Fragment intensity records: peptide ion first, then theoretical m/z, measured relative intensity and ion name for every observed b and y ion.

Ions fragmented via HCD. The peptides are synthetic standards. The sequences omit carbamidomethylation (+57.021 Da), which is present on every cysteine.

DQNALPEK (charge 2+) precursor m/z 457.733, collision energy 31
productMz=147.113 | rel=116 | id=y1; productMz=244.093 | rel=247 | id=b2; productMz=276.155 | rel=63 | id=y2; productMz=358.136 | rel=89 | id=b3; productMz=373.208 | rel=1000 | id=y3; productMz=400.219 | rel=5 | id=y7^2;
productMz=429.173 | rel=124 | id=b4; productMz=486.292 | rel=145 | id=y4; productMz=542.257 | rel=20 | id=b5; productMz=557.329 | rel=109 | id=y5; productMz=671.372 | rel=288 | id=y6

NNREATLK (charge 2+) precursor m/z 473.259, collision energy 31
productMz=147.113 | rel=748 | id=y1; productMz=260.197 | rel=268 | id=y2; productMz=343.664 | rel=89 | id=b6^2; productMz=361.245 | rel=42 | id=y3; productMz=385.194 | rel=42 | id=b3; productMz=416.238 | rel=39 | id=y7^2;
productMz=432.282 | rel=30 | id=y4; productMz=514.237 | rel=99 | id=b4; productMz=561.324 | rel=43 | id=y5; productMz=585.274 | rel=225 | id=b5; productMz=686.322 | rel=1000 | id=b6; productMz=717.425 | rel=24 | id=y6;
productMz=799.406 | rel=744 | id=b7

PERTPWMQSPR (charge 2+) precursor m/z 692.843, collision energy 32
productMz=175.119 | rel=490 | id=y1; productMz=227.103 | rel=108 | id=b2; productMz=272.172 | rel=470 | id=y2; productMz=383.204 | rel=342 | id=b3; productMz=484.251 | rel=123 | id=b4; productMz=487.262 | rel=122 | id=y4;
productMz=579.795 | rel=1000 | id=y9^2; productMz=618.303 | rel=194 | id=y5; productMz=644.317 | rel=118 | id=y10^2; productMz=767.383 | rel=150 | id=b6; productMz=898.424 | rel=210 | id=b7; productMz=901.435 | rel=650 | id=y7;
productMz=1002.483 | rel=355 | id=y8; productMz=1026.483 | rel=180 | id=b8; productMz=1113.515 | rel=425 | id=b9

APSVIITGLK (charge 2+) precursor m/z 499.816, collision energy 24
productMz=147.113 | rel=26 | id=y1; productMz=169.097 | rel=205 | id=b2; productMz=256.129 | rel=70 | id=b3; productMz=260.197 | rel=5 | id=y2; productMz=317.218 | rel=27 | id=y3; productMz=322.721 | rel=19 | id=y6^2;
productMz=355.198 | rel=69 | id=b4; productMz=372.255 | rel=2 | id=y7^2; productMz=415.771 | rel=18 | id=y8^2; productMz=418.266 | rel=51 | id=y4; productMz=464.297 | rel=1000 | id=y9^2; productMz=468.282 | rel=34 | id=b5;
productMz=531.350 | rel=112 | id=y5; productMz=581.366 | rel=8 | id=b6; productMz=644.434 | rel=226 | id=y6; productMz=682.413 | rel=4 | id=b7; productMz=739.435 | rel=4 | id=b8; productMz=743.503 | rel=69 | id=y7;
productMz=830.535 | rel=284 | id=y8; productMz=852.519 | rel=5 | id=b9; productMz=927.587 | rel=22 | id=y9

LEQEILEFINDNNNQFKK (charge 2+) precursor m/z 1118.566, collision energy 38
productMz=147.113 | rel=70 | id=y1; productMz=243.134 | rel=870 | id=b2; productMz=275.208 | rel=146 | id=y2; productMz=371.193 | rel=1000 | id=b3; productMz=422.276 | rel=157 | id=y3; productMz=500.235 | rel=704 | id=b4;
productMz=550.335 | rel=26 | id=y4; productMz=613.319 | rel=212 | id=b5; productMz=664.378 | rel=170 | id=y5; productMz=726.403 | rel=27 | id=b6; productMz=778.421 | rel=83 | id=y6; productMz=892.464 | rel=290 | id=y7;
productMz=1007.490 | rel=116 | id=y8; productMz=1121.533 | rel=273 | id=y9; productMz=1234.617 | rel=158 | id=y10; productMz=1381.686 | rel=159 | id=y11; productMz=1510.729 | rel=78 | id=y12; productMz=1623.812 | rel=74 | id=y13